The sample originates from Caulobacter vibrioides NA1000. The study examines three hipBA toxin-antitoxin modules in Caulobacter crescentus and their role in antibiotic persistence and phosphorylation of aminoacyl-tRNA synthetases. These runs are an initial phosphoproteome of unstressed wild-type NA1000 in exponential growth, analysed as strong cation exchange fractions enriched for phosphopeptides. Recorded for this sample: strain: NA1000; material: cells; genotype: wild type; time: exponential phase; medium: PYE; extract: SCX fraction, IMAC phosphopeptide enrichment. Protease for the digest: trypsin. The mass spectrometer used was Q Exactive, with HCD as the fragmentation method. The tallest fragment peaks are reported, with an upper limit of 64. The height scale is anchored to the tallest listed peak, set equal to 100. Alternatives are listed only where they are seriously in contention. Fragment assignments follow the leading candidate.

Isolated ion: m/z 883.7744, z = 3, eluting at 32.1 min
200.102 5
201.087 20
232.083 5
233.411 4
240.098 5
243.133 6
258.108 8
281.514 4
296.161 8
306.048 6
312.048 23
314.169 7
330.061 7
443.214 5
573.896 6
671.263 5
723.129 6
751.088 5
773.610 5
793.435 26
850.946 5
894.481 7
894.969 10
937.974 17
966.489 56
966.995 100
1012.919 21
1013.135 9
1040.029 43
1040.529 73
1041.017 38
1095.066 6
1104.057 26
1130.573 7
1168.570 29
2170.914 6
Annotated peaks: y16²⁺ (793.435) | y17²⁺ +D (850.946) | y18²⁺ +S (894.481) | y19²⁺ +S (937.974) | y20²⁺ +G (966.489) | y21²⁺ +F (1040.029) | y22²⁺ +Q (1104.057) | y23²⁺ +E (1168.570) | b2 +EA (201.087) | b3 +I (314.169) | b4 +E (443.214) | y22-H2O²⁺ (1095.066) | b3-H2O (296.161) | int GAA (200.102) | int EQ-H2O (240.098) | int IE (243.133) | int EQ (258.108) | y20²⁺ isotope (966.995) | y21²⁺ isotope (1040.529)
Possible identities:
1) EAIEQFGSSDSGASLGDILGAALRER	90%
Mods: none
Calculated monoisotopic mass: 2648.3042 Da
Bonds covered: 9 of 25
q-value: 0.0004
Protein: 30S ribosomal protein S1 (CCNA_03702, A0A0H3CCW5)
Position in protein: 540-565
Taxon: Caulobacter vibrioides